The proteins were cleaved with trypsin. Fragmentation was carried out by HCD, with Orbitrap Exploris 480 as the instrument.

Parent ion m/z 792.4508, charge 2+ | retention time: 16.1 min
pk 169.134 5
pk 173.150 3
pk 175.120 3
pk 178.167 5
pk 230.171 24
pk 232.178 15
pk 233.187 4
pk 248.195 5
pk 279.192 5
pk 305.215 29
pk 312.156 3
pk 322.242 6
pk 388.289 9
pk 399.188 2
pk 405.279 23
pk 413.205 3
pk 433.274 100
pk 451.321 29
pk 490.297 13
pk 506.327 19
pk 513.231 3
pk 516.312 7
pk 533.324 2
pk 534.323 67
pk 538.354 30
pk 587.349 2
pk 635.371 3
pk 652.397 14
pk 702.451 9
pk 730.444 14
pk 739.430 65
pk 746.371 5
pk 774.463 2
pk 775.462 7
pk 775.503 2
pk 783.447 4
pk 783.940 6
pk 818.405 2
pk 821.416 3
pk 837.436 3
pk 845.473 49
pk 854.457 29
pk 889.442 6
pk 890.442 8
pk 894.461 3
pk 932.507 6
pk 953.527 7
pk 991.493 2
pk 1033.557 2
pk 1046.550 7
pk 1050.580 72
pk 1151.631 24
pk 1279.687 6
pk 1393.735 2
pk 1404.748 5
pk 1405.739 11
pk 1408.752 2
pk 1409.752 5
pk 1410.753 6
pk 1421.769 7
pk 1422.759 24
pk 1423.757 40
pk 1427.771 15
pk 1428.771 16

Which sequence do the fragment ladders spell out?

The precursor at m/z 792.4508, charge 2+, has a neutral mass of 1582.887 Da.

y series, C-terminal residue first, counted from water plus a proton (19.018):
y1 451.321: +432.303 = K(+304.21)
y2 538.354: +87.033 = S
y3 652.397: +114.043 = N
y4 739.430: +87.033 = S
y5 854.457: +115.027 = D
y6 953.527: +99.070 = V
y7 1050.580: +97.053 = P
y8 1151.631: +101.051 = T
From the last y ion to the intact peptide (MH+): 432.26 = Q with the terminal +304.21

b series | from N-terminus | start H+ (1.007):
b1 433.274: +432.267 = Q with the terminal +304.21
b2 534.323: +101.049 = T
b4 730.444: +196.121 = a mass that would fit P + V
b5 845.473: +115.029 = D
b6 932.507: +87.034 = S
b7 1046.550: +114.043 = N
The last b ion falls 519.33 short of MH+ minus water, which corresponds to a mass that would fit K(+304.21) + S

The peptide that matches is [TMTpro]-QTPVDSNSK[TMTpro], with a calculated mass of 1582.881 Da.

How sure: 99%
Peak labels:
433.274,b1
1050.580,y7
534.323,b2
739.430,y4
845.473,b5
538.354,y2
305.215,whole tag
854.457,y5
451.321,y1
1151.631,y8
405.279,a1
506.327,a2
652.397,y3
730.444,b4
702.451,a4
1046.550,b7
516.312,b2-H2O
953.527,y6
783.940,precursor-NH3++
932.507,b6
783.447,precursor-H2O++
837.436,y5-NH3
312.156,int. PVD
513.231,int. PVDSN
635.371,y3-NH3
413.205,int. TPVD
1033.557,y7-NH3
399.188,int. PVDS